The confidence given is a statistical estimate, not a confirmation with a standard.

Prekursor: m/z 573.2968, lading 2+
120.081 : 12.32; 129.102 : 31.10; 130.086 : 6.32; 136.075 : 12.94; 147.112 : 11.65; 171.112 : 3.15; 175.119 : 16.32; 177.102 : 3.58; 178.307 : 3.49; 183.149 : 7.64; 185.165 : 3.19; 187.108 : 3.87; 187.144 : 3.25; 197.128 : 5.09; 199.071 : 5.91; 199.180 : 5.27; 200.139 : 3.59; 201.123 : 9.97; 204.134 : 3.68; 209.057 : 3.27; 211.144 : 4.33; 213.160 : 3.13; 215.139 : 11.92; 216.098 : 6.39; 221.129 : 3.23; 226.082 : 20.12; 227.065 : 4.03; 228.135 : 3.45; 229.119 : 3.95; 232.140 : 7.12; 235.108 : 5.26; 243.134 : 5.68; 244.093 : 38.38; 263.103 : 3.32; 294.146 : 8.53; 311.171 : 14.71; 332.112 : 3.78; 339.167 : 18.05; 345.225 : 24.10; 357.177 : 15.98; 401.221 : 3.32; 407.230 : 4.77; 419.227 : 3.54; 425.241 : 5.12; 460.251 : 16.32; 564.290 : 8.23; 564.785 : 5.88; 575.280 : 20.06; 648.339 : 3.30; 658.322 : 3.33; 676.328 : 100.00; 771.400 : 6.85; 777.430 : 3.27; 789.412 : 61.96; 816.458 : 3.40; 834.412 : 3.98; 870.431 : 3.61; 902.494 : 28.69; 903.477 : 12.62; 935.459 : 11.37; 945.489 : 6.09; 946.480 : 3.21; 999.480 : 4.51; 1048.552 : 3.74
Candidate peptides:
1. ENLLTDDLGR (0.99)
Molecular formula: C47H80N14O19
Error: +5.8 ppm
Share of listed intensity explained: 65%
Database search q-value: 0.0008
Observed mass: 1144.579 Da
Stretches of unproven order: E1-N2
What each peak is:
120.081 : 12.32 [none]; 129.102 : 31.10 [none]; 130.086 : 6.32 [none]; 136.075 : 12.94 [none]; 147.112 : 11.65 [none]; 171.112 : 3.15 [internal LG]; 175.119 : 16.32 [y1]; 177.102 : 3.58 [none]; 178.307 : 3.49 [none]; 183.149 : 7.64 [none]; 185.165 : 3.19 [none]; 187.108 : 3.87 [none]; 187.144 : 3.25 [internal LT-CO]; 197.128 : 5.09 [internal LT-H2O]; 199.071 : 5.91 [none]; 199.180 : 5.27 [none]; 200.139 : 3.59 [internal NL-CO]; 201.123 : 9.97 [internal DL-CO]; 204.134 : 3.68 [none]; 209.057 : 3.27 [none]; 211.144 : 4.33 [none]; 213.160 : 3.13 [none]; 215.139 : 11.92 [internal LT]; 216.098 : 6.39 [a2]; 221.129 : 3.23 [none]; 226.082 : 20.12 [b2-H2O]; 227.065 : 4.03 [b2-NH3]; 228.135 : 3.45 [internal NL]; 229.119 : 3.95 [internal DL]; 232.140 : 7.12 [y2]; 235.108 : 5.26 [none]; 243.134 : 5.68 [none]; 244.093 : 38.38 [b2]; 263.103 : 3.32 [none]; 294.146 : 8.53 [none]; 311.171 : 14.71 [none]; 332.112 : 3.78 [none]; 339.167 : 18.05 [b3-H2O]; 345.225 : 24.10 [y3]; 357.177 : 15.98 [b3]; 401.221 : 3.32 [none]; 407.230 : 4.77 [none]; 419.227 : 3.54 [none]; 425.241 : 5.12 [none]; 460.251 : 16.32 [y4]; 564.290 : 8.23 [precursor-H2O(2+)]; 564.785 : 5.88 [precursor-NH3(2+)]; 575.280 : 20.06 [y5]; 648.339 : 3.30 [none]; 658.322 : 3.33 [y6-H2O]; 676.328 : 100.00 [y6]; 771.400 : 6.85 [y7-H2O]; 777.430 : 3.27 [none]; 789.412 : 61.96 [y7]; 816.458 : 3.40 [none]; 834.412 : 3.98 [none]; 870.431 : 3.61 [none]; 902.494 : 28.69 [y8]; 903.477 : 12.62 [none]; 935.459 : 11.37 [none]; 945.489 : 6.09 [none]; 946.480 : 3.21 [none]; 999.480 : 4.51 [none]; 1048.552 : 3.74 [none]

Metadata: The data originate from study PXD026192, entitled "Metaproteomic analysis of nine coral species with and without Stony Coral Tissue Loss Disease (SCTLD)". The sample: organism: Diploria labyrinthiformis; material: coral nubbin (tissue with skeleton). The proteins were cleaved with trypsin. Recorded on Orbitrap Fusion Lumos.